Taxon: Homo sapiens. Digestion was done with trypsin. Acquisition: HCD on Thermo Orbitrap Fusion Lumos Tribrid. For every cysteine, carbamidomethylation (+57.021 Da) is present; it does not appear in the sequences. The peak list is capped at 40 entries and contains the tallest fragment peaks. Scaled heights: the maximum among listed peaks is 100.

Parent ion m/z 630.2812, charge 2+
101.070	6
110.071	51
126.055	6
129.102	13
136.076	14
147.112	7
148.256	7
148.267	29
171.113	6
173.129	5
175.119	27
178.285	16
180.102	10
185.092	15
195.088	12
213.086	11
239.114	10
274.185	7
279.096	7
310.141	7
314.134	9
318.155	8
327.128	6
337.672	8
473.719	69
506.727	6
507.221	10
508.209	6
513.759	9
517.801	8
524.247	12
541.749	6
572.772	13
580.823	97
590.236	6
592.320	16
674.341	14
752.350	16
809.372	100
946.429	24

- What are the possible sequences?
  DPTHGCGNFVR - near certain

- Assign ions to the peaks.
  immonium H 110.071
y1 175.119
a2 185.092
internal HG 195.088
b2 213.086
internal TH 239.114
y2 274.185
b3 314.134
y8^2 473.719
b5 508.209
y9^2 524.247
y10^2 572.772
y5 592.320
y6 752.350
y7 809.372
y8 946.429